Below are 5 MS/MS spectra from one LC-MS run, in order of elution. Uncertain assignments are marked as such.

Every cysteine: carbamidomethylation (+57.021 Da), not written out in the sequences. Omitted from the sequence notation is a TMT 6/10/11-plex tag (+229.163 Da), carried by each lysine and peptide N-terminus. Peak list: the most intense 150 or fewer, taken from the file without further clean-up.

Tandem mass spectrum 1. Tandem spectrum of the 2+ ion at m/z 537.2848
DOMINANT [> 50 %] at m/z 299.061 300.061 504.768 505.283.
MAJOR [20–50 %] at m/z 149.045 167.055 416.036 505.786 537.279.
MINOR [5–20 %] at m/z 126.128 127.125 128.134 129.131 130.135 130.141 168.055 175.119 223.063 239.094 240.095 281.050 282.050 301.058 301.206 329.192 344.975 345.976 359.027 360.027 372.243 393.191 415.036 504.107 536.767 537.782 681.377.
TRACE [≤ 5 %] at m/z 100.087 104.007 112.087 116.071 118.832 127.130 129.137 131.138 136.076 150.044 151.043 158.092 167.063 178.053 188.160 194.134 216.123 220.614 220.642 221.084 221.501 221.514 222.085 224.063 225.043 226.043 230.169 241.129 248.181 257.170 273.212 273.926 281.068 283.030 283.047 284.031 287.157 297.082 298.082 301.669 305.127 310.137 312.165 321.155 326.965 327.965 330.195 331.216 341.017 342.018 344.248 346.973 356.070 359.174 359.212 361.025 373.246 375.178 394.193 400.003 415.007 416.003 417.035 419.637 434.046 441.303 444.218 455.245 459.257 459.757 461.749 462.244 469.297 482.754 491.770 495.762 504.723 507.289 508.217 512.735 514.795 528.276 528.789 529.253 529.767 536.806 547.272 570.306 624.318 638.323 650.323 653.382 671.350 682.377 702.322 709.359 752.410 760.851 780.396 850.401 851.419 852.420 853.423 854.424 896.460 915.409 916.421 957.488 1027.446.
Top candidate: AAPPN[Deamidated]AM[Oxidation]R - 65%
Measured neutral mass: 1072.555 Da
Annotation: R-NH3 immonium 112.087, reporter ion 126.128, reporter ion 127.125, reporter ion 127.130, reporter ion 128.134, reporter ion 129.131, reporter ion 129.137, reporter ion 130.135, reporter ion 130.141, reporter ion 131.138, y1-NH3 158.092, y1 175.119, cleaved tag 230.169, a1 273.212, b1 301.206, y2-NH3 305.127, y3-CH4SO 329.192, y3-CH4SO isotope 330.195, a2 344.248, b2 372.243, b2 isotope 373.246, y3-H2O 375.178, y3 393.191, y3 isotope 394.193, a3 441.303, y4-CH4SO 444.218, b3 469.297, precursor-CH4SO++ 505.283, precursor-CH4SO++ isotope 505.786, y4 508.217, precursor-H2O++ 528.276, precursor++ 537.279, precursor++ isotope 537.782, y6-CH4SO 638.323, a5 653.382, b5 681.377, b5 isotope 682.377, y6 702.322, y7-CH4SO 709.359, b6 752.410

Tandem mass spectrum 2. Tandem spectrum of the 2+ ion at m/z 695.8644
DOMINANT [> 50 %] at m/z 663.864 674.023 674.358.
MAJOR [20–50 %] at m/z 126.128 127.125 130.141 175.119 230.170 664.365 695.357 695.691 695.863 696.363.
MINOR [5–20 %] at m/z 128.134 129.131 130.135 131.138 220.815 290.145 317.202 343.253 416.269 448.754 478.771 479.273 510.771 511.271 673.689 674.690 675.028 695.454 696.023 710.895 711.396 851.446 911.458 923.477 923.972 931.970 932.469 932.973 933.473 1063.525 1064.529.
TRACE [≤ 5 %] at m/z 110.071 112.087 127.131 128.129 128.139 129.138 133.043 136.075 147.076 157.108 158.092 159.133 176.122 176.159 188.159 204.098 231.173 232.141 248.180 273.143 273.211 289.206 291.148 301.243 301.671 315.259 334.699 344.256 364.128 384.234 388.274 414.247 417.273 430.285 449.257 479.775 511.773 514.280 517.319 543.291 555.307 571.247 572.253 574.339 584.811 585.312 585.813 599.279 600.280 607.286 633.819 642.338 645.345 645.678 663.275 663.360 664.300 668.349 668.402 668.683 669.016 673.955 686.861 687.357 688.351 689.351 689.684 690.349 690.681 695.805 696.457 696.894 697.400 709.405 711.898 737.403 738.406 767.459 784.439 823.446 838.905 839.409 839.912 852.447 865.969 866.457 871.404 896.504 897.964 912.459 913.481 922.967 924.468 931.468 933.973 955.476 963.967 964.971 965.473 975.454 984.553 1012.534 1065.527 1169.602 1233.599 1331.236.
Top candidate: SVPVGDEVM[Oxidation]GR - 80%
Measured neutral mass: 1389.714 Da
Annotation: R-NH3 immonium 112.087, reporter ion 126.128, reporter ion 127.125, reporter ion 127.131, reporter ion 128.129, reporter ion 128.134, reporter ion 128.139, reporter ion 129.131, reporter ion 129.138, reporter ion 130.135, reporter ion 130.141, reporter ion 131.138, y1-H2O 157.108, y1-NH3 158.092, y1 175.119, y1 isotope 176.122, cleaved tag 230.170, cleaved tag isotope 231.173, y2 232.141, a1 289.206, b1 317.202, a2 388.274, y4-CH4SO 414.247, b2 416.269, b2 isotope 417.273, y5-CH4SO 543.291, y5 607.286, precursor-CH4SO++ 663.864, precursor-CH4SO++ isotope 664.365, precursor-H2O++ 686.861, precursor-H2O++ isotope 687.357, precursor++ 695.863, precursor++ isotope 696.363, b6 784.439, y9-CH4SO 911.458, y9-CH4SO isotope 912.459, b7 913.481, y9 975.454

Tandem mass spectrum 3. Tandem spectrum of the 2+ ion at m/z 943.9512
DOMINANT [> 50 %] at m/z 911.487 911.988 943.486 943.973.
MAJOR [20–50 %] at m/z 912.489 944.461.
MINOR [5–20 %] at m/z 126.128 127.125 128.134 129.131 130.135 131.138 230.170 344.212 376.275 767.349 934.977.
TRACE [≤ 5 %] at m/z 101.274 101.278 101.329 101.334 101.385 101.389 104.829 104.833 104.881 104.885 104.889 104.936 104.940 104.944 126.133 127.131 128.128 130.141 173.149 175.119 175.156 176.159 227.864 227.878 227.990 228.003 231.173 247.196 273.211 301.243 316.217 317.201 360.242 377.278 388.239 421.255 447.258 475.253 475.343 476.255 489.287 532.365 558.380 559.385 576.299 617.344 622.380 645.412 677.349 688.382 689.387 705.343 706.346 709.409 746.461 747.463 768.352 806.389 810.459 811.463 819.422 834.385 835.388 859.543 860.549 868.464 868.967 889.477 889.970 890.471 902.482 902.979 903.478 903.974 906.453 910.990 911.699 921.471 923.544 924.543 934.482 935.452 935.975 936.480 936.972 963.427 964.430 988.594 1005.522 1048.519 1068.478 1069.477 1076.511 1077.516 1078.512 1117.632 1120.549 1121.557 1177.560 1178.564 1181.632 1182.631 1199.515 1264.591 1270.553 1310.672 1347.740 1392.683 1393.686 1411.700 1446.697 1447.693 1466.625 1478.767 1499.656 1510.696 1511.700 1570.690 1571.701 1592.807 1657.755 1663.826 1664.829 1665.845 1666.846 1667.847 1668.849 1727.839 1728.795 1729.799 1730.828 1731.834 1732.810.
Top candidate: SATQAMSVN[Deamidated]GCEFVR - 90%
Precursor error: +0.7 ppm; Measured neutral mass: 1885.888 Da; Order taken from the database: C11-E12, F13-V14
Annotation: reporter ion 126.128, reporter ion 126.133, reporter ion 127.125, reporter ion 127.131, reporter ion 128.128, reporter ion 128.134, reporter ion 129.131, reporter ion 130.135, reporter ion 130.141, reporter ion 131.138, y1 175.119, cleaved tag 230.170, cleaved tag isotope 231.173, b1 317.201, a2 360.242, b2 388.239, y3 421.255, b3 489.287, b4 617.344, b5 688.382, b5 isotope 689.387, y6 767.349, y6 isotope 768.352, b6 819.422, b7 906.453, y8-H2O 963.427, y8-H2O isotope 964.430, b8 1005.522, y9 1068.478, y9 isotope 1069.477, b9 1120.549, b9 isotope 1121.557, b10 1177.560, b10 isotope 1178.564, y10 1199.515, y11 1270.553, y13 1499.656, y14 1570.690, y14 isotope 1571.701

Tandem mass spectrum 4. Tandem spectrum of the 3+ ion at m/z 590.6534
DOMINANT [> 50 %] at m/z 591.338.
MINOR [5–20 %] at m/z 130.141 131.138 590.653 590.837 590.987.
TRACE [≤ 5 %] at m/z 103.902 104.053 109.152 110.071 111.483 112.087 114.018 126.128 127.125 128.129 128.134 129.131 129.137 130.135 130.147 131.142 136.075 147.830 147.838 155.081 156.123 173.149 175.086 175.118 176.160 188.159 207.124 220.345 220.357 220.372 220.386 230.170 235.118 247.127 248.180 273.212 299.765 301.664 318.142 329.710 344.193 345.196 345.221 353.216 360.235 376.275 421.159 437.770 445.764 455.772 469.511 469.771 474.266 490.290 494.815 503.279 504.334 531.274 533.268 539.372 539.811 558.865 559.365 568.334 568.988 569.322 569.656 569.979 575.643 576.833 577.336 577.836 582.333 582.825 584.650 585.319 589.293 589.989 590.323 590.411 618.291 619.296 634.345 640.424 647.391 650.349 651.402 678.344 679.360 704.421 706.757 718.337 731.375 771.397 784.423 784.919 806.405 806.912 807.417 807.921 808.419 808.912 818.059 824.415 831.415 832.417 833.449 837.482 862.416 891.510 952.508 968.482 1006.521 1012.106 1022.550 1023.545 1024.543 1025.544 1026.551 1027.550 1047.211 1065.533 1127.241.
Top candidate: LM[Oxidation]LTPHLEDEGLR with an M+1 precursor - 60%
Measured neutral mass: 1768.938 Da (M+1 peak)
Annotation: M immonium 104.053, H immonium 110.071, R-NH3 immonium 112.087, reporter ion 126.128, reporter ion 127.125, reporter ion 128.129, reporter ion 128.134, reporter ion 129.131, reporter ion 129.137, reporter ion 130.135, reporter ion 130.141, reporter ion 130.147, reporter ion 131.138, reporter ion 131.142, y1 175.118, cleaved tag 230.170, y3 345.221, b6++ 469.771, y4 474.266, b2 490.290, y9++ 533.268, b3-CH4SO 539.372, precursor-CH4SO+++ 568.988, precursor-CH4SO+++ isotope 569.322, precursor-CH4SO+++ 2nd isotope 569.656, precursor-NH3+++ 584.650, precursor+++ 590.323, precursor+++ isotope 590.653, precursor+++ 2nd isotope 590.987, b4-CH4SO 640.424, b4 704.421, y6 718.337, y7 831.415, y7 isotope 832.417, y8 968.482, y9 1065.533

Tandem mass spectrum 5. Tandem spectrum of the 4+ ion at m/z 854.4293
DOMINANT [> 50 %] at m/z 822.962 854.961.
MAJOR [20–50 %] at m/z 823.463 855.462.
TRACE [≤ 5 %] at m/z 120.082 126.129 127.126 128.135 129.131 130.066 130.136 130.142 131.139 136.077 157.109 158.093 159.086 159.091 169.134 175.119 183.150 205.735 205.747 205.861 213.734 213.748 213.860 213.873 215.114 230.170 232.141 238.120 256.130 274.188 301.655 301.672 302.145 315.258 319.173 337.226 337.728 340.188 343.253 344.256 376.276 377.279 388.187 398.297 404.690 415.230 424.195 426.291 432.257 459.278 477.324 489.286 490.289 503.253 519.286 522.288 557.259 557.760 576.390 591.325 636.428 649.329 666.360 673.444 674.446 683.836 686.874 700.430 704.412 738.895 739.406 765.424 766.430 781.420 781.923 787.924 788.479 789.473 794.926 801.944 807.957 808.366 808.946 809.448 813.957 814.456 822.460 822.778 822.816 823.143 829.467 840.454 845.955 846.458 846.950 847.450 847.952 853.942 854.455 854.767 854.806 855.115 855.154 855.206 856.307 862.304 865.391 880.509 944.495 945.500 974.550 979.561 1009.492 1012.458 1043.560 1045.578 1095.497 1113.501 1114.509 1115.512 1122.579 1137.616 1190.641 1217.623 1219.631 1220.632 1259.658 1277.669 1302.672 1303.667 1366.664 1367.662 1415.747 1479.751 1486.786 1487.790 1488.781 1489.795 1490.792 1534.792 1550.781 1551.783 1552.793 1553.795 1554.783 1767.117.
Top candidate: SAAM[Oxidation]DSGFTPASVVEDQPIEYWDPVTK - 50%; alternatively SAAMDSGFTPASVVEDQPIEYW[Oxidation]DPVTK - 10%
The doubt is over which residue is modified.
Measured neutral mass: 3413.688 Da
Annotation for the leading candidate: F immonium 120.082, reporter ion 126.129, reporter ion 127.126, reporter ion 128.135, reporter ion 129.131, reporter ion 130.136, reporter ion 130.142, reporter ion 131.139, Y immonium 136.077, W immonium 159.091, cleaved tag 230.170, y4++ 337.226, y4++ isotope 337.728, y1 376.276, y1 isotope 377.279, b3 459.278, y2 477.324, y3 576.390, y4 673.444, y4 isotope 674.446, y10++ 738.895, y5 788.479, b6 808.366, b7 865.391, y6 974.550, b8 1012.458, b9-H2O 1095.497, b9 1113.501, b9 isotope 1114.509, b9 2nd isotope 1115.512, y7 1137.616

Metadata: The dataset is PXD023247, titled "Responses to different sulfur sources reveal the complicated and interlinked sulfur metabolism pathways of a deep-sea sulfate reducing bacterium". The origin of the sample is Oceanidesulfovibrio marinus. Conditions of this sample: run type: fraction series; strain: CS1; material: cells. Enzyme used for proteolysis: trypsin. Precursors were fragmented using HCD; instrument: Q Exactive Plus.